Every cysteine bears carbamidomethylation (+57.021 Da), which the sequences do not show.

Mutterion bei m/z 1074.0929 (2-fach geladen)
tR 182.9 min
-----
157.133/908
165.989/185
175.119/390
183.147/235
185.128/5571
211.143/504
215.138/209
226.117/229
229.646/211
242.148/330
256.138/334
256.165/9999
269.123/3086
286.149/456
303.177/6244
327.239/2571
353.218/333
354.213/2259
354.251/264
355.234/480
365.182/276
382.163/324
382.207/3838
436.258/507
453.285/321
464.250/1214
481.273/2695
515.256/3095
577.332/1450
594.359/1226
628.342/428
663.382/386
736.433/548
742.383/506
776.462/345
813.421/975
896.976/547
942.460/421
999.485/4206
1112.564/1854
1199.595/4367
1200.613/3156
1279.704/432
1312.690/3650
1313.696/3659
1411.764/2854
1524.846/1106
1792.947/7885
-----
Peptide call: LAAVPGNIVLSLGEANLPDQR (secure)
PTMs: none | Share of listed intensity explained: 86% | Bonds covered: 16 of 20 | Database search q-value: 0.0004 | Neutral mass: 2146.171 Da
What each peak is:
157.133: a2
175.119: y1
183.147: int. LP-CO
185.128: b2
211.143: int. LP
242.148: int. AAV
256.165: b3
269.123: int. PGN
286.149: y2-NH3
303.177: y2
327.239: a4
355.234: b4
382.207: int. PGNI
481.273: int. PGNIV
515.256: y4
594.359: int. PGNIVL
628.342: y5
736.433: b8
742.383: y6
813.421: y7
896.976: y17++
942.460: y8
999.485: y9
1112.564: y10
1199.595: y11
1312.690: y12
1313.696: y12 13C
1411.764: y13
1524.846: y14
1792.947: y17

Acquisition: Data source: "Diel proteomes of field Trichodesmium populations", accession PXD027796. Conditions of this sample: organism: Trichodesmium; material: colonies of mixed morphology; setting: open ocean surface, subtropical Atlantic; extract: SDS protein extract, tryptic digest. Protein cleavage by trypsin. Instrument used: Q Exactive HF.